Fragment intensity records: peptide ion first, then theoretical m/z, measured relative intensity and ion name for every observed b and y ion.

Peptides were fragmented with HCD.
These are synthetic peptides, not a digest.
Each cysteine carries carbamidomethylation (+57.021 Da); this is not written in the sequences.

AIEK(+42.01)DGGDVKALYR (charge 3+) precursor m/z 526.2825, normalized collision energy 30
[175.1190,3] [y1] [185.1284,22] [b2] [300.1554,7] [b5^2+] [314.1711,2] [b3] [325.7029,4] [y5^2+] [338.1823,5] [y2] [375.2371,15] [y6^2+] [451.2664,6] [y3] [484.2766,2] [b4] [489.7720,20] [y9^2+]
[522.3035,21] [y4] [547.2855,40] [y10^2+] [632.3383,46] [y11^2+] [650.3984,11] [y5] [696.8595,100] [y12^2+] [749.4669,10] [y6] [753.4016,5] [y13^2+] [864.4938,1] [y7] [921.5153,3] [y8] [978.5367,9] [y9]
[1093.5636,14] [y10]

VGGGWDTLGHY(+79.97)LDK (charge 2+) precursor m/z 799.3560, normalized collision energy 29
[136.0737,6] [imm Y] [147.1128,31] [y1] [157.0972,6] [b2] [262.1397,25] [y2] [457.2194,9] [b5] [572.2463,11] [b6] [618.2535,41] [y4] [664.2896,37] [y10^2+] [692.8003,13] [y11^2+] [721.3110,67] [y12^2+]
[726.3032,11] [b13^2+] [749.8218,100] [y13^2+] [755.3124,12] [y5] [812.3339,97] [y6] [843.3995,8] [b9] [925.4179,38] [y7] [980.4584,30] [b10] [1026.4656,55] [y8] [1141.4926,69] [y9] [1223.4882,27] [b11]
[1336.5721,12] [b12] [1451.5991,25] [b13]

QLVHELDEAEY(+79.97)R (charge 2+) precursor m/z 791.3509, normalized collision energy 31
[175.1190,37] [y1] [242.1499,38] [b2] [341.2183,20] [b3] [418.1486,42] [y2] [478.2773,7] [b4] [607.3198,9] [b5] [618.2283,32] [y4] [621.2454,100] [y9^2+] [670.7795,28] [y10^2+] [747.2709,27] [y5]
[862.2979,41] [y6] [975.3819,73] [y7] [1104.4246,64] [y8] [1241.4834,59] [y9] [1340.5519,21] [y10]

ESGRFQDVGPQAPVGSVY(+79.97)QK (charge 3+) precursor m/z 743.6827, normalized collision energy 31
[147.1128,1] [y1] [430.2045,2] [b4] [479.2257,37] [y8^2+] [488.7278,2] [b9^2+] [514.7443,6] [y9^2+] [518.2010,13] [y3] [537.2542,4] [b10^2+] [601.2834,9] [b11^2+] [617.2695,6] [y4] [627.2999,12] [y11^2+]
[636.8020,16] [b12^2+] [655.8107,4] [y12^2+] [704.3015,7] [y5] [705.3315,7] [b6] [761.3229,45] [y6] [820.3584,29] [b7] [860.3914,15] [y7] [919.4268,33] [b8] [957.4442,100] [y8] [976.4483,42] [b9]
[1028.4812,19] [y9] [1201.5596,7] [b11] [1253.5925,2] [y11] [1272.5967,23] [b12] [1310.6140,2] [y12]

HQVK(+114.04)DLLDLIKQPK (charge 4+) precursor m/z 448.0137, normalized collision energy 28
[147.1128,9] [y1] [244.1656,17] [y2] [250.6632,1] [y4^2+] [266.1248,23] [b2] [304.1692,12] [b4^2+] [361.6826,7] [b5^2+] [363.7473,23] [y6^2+] [365.1932,13] [b3] [372.2242,9] [y3] [418.2247,4] [b6^2+]
[421.2607,12] [y7^2+] [475.6206,4] [y11^3+] [477.8028,42] [y8^2+] [500.3191,30] [y4] [508.6434,3] [y12^3+] [532.2802,7] [b8^2+] [534.3448,38] [y9^2+] [591.8583,100] [y10^2+] [607.3311,4] [b4] [613.4032,18] [y5]
[712.9272,2] [y11^2+] [722.3580,2] [b5] [726.4872,8] [y6] [841.5142,21] [y7] [954.5983,7] [y8]

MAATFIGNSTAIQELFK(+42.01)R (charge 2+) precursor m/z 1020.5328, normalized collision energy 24
[175.1190,6] [y1] [203.0849,6] [b2] [274.1220,7] [b3] [345.2245,6] [y2] [375.1697,10] [b4] [492.2929,21] [y3] [522.2381,25] [b5] [635.3221,9] [b6] [734.4196,6] [y5] [759.9174,8] [y13^2+]
[806.3865,8] [b8] [833.4516,20] [y14^2+] [862.4781,23] [y6] [975.5622,11] [y7] [1046.5994,9] [y8] [1147.6470,11] [y9] [1234.6790,12] [y10] [1348.7219,29] [y11] [1405.7434,100] [y12] [1518.8275,39] [y13]

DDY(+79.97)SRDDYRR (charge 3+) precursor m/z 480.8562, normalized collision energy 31
[175.1190,6] [y1] [231.0612,2] [b2] [247.6453,100] [y3^2+] [305.1588,11] [y4^2+] [362.6723,2] [y5^2+] [474.0908,1] [b3] [484.2389,2] [y7^2+] [494.2834,1] [y3] [605.7537,4] [y8^2+] [633.7248,2] [b9^2+]
[663.2672,1] [y9^2+] [717.2239,6] [b5] [832.2509,10] [b6] [947.2778,23] [b7]

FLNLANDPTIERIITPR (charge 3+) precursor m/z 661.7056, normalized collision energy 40
[175.1190,9] [y1] [261.1598,13] [b2] [272.1717,5] [y2] [373.2194,3] [y3] [375.2027,9] [b3] [378.2480,4] [y6^2+] [486.3035,2] [y4] [488.2867,1] [b4] [499.3113,1] [y8^2+] [549.8351,1] [y9^2+]
[598.3615,100] [y10^2+] [655.8750,2] [y11^2+] [712.8964,6] [y12^2+] [748.4150,15] [y13^2+] [749.4066,2] [b13^2+] [804.9570,5] [y14^2+] [861.9785,10] [y15^2+] [918.5205,1] [y16^2+]

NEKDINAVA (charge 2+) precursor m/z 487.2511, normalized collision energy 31
[189.1234,26] [y2] [244.0928,16] [b2] [357.6745,29] [b6^2+] [372.1878,4] [b3] [393.1931,11] [b7^2+] [487.2147,14] [b4] [487.2875,8] [y5] [600.2988,17] [b5] [714.3417,51] [b6] [785.3788,100] [b7]
[859.4520,5] [y8]

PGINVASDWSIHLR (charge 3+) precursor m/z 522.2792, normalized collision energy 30
[155.0815,48] [b2] [175.1190,19] [y1] [213.1346,19] [y3^2+] [268.1656,19] [b3] [269.6766,9] [y4^2+] [288.2030,24] [y2] [313.1927,16] [y5^2+] [382.2085,36] [b4] [406.2323,44] [y6^2+] [425.2619,79] [y3]
[463.7458,15] [y7^2+] [481.2769,57] [b5] [507.2618,27] [y8^2+] [538.3460,52] [y4] [542.7803,41] [y9^2+] [552.3140,15] [b6] [592.3146,21] [y10^2+] [625.3780,100] [y5] [649.3360,27] [y11^2+] [705.8781,14] [y12^2+]
[734.3888,30] [y13^2+] [754.3730,53] [b8] [811.4573,38] [y6] [926.4843,20] [y7] [940.4523,3] [b9] [1013.5163,54] [y8] [1027.4844,4] [b10] [1084.5535,40] [y9] [1183.6218,3] [y10]